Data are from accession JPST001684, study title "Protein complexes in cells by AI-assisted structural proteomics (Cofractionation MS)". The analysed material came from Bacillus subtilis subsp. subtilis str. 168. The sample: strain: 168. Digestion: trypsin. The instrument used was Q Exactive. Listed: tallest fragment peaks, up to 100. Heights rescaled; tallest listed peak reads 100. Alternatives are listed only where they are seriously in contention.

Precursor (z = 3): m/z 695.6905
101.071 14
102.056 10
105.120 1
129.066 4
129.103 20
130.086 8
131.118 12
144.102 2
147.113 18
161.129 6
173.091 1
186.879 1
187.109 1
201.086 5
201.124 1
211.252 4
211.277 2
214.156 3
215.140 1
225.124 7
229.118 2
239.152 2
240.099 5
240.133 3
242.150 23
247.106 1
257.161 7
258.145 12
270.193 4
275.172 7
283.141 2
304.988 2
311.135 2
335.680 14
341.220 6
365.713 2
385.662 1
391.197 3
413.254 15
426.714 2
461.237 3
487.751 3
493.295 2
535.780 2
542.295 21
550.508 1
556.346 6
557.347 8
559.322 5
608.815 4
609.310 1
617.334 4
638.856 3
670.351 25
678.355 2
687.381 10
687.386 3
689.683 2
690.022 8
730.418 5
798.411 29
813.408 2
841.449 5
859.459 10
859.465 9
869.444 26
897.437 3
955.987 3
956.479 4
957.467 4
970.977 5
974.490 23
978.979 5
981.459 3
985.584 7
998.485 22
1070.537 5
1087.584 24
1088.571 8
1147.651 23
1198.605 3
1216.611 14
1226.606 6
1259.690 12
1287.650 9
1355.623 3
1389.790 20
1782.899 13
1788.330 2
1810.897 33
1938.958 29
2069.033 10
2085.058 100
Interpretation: RIE[Methyl]EQQAELDEIRGEQK
Assignment confidence: 75%
Competing matches: RIEE[Methyl]QQAELDEIRGEQK 10%
The fragments leave the site open.
Source protein: Peptide chain release factor 2 (prfB, P28367) | Neutral mass: 2084.050 Da
Matched peaks (top candidate):
101.07 → Imm-Q
102.06 → Imm-E
129.10 → y1-H2O
130.09 → y1-NH3
147.11 → y1
173.09 → int AE-CO
201.09 → int AE
201.12 → int LD-CO
229.12 → int LD
257.16 → y2-H2O
258.15 → y2-NH3
270.19 → b2
275.17 → y2
335.68 → b5²⁺
365.71 → y6²⁺
391.20 → b6-NH3²⁺
413.25 → b3
426.71 → b7-NH3²⁺
461.24 → y4
487.75 → y8²⁺
535.78 → y9-NH3²⁺
542.30 → b4
608.82 → y10²⁺
617.33 → y5
670.35 → b5
689.68 → precursor-H2O³⁺
690.02 → precursor-NH3³⁺
730.42 → y6
798.41 → b6
841.45 → y7-H2O
859.47 → y7
869.44 → b7
897.44 → b15-NH3²⁺
955.99 → y16-H2O²⁺
956.48 → y8-H2O
957.47 → y8-NH3
974.49 → y8
981.46 → b8-NH3
998.49 → b8
1070.54 → y9-NH3
1087.58 → y9
1198.61 → y10-H2O
1216.61 → y10
1226.61 → b10
1287.65 → y11
1355.62 → b11
1782.90 → a15
1810.90 → b15
1938.96 → b16
2085.06 → precursor